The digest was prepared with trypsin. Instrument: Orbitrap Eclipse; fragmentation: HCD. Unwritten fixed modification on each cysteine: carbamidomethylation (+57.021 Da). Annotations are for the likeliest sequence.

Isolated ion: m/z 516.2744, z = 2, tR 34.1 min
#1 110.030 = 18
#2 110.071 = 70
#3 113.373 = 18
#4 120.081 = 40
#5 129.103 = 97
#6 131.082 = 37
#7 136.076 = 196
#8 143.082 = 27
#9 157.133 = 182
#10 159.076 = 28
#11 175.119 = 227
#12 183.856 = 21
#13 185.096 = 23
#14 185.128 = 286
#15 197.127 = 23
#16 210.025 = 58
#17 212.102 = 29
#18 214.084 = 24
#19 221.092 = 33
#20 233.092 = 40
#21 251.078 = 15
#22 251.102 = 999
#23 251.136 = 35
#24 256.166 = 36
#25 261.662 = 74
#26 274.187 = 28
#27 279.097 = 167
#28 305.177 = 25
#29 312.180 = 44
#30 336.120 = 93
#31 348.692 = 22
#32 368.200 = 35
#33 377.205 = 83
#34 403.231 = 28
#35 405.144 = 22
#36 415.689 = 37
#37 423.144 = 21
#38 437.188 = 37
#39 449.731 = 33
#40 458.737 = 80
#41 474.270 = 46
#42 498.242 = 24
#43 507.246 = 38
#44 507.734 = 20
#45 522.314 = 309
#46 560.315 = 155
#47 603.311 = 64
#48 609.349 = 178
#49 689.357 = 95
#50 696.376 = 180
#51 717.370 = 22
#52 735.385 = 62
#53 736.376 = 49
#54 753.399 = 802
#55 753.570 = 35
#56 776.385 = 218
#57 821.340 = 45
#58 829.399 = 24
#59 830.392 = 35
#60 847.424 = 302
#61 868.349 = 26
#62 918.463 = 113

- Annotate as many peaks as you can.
  175.119: y1 +R
560.315: y5
689.357: y6 +E
776.385: y7 +S
847.424: y8 +A
918.463: y9 +A
185.128: b2 +LA
256.166: b3 +A
830.392: y8-NH3
157.133: a2

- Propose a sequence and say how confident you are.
  LAASEGSLQR, 99%
Another precursor seems to contribute: DYGSSPLHR (2+, m/z 516.25): b2 279.097, y2 312.180, b3 336.120, y4 522.314, y5 609.349, y6 696.376, y7 753.399